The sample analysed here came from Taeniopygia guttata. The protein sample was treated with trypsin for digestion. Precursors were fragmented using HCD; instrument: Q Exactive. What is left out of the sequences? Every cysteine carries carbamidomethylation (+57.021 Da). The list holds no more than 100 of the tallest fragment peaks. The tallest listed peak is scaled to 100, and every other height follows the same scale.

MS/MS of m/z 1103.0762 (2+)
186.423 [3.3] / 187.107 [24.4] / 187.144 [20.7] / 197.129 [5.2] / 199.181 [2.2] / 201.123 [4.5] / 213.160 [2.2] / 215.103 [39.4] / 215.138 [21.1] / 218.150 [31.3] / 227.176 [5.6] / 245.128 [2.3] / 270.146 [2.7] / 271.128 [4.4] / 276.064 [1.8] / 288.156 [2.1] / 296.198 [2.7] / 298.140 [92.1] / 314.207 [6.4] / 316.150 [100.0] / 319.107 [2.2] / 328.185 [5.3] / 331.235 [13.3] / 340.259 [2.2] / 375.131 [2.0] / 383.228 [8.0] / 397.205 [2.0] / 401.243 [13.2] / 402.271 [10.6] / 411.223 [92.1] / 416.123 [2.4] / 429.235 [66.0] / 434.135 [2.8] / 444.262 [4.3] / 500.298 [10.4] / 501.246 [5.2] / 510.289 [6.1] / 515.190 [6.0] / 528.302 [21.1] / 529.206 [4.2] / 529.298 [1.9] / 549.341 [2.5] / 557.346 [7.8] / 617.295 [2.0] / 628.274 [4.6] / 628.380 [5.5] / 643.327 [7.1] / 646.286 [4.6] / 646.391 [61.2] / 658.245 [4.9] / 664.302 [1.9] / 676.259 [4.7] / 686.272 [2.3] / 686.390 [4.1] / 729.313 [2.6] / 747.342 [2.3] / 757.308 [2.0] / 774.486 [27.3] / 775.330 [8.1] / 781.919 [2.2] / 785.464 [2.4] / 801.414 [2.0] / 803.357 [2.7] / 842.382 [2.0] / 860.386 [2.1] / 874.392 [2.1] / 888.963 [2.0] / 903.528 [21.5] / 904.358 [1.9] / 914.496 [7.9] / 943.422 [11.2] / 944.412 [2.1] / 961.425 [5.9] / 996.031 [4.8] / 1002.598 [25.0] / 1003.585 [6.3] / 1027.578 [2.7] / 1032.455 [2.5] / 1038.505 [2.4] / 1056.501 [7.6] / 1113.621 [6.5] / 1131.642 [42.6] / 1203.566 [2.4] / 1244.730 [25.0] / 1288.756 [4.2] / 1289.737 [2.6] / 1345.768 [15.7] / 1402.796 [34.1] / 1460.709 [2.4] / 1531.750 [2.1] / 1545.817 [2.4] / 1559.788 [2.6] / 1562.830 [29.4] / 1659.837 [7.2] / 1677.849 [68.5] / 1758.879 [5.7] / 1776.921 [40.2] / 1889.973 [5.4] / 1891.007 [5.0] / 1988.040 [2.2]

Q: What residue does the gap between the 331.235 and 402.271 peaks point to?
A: The residue matching the gap of 71.036 is alanine (A), residue mass 71.037.

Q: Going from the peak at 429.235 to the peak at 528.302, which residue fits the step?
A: The residue mass of valine (V) is 99.068, which matches the gap of 99.067.

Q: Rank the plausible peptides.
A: DVTIVDCGTIEVEKPFAIAK - 99%

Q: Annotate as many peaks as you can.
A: {"b3": 316.150, "b3-18": 298.140, "b4-18": 411.223, "y15": 1677.849, "b4": 429.235, "y6": 646.391, "y10": 1131.642, "y16": 1776.921, "b2": 215.103, "y13": 1402.796, "y2": 218.150, "y14": 1562.830, "y7": 774.486, "y11": 1244.730, "y9": 1002.598, "a2": 187.107, "y8": 903.528, "internal-TI": 215.138, "b5": 528.302, "internal-TI-28": 187.144, "y12": 1345.768, "y3": 331.235, "b9-18": 943.422, "y4": 402.271, "b10-18": 1056.501, "y15-18": 1659.837, "b6": 643.327, "y10-18": 1113.621, "y3-17": 314.207, "b5-18": 510.289, "b9": 961.425, "internal-IVD": 328.185, "internal-TI-18": 197.129, "y18^2+": 996.031, "y2-17": 201.123, "internal-KPFA": 444.262, "internal-DCGT": 434.135, "b7": 803.357, "y5": 549.341, "y14-17": 1545.817, "b11": 1203.566, "internal-PF": 245.128, "internal-CGT": 319.107, "y14^2+": 781.919, "internal-IV": 213.160, "b8": 860.386, "a3": 288.156, "b8-18": 842.382, "y16^2+": 888.963, "internal-VDC": 375.131, "internal-DC": 276.064}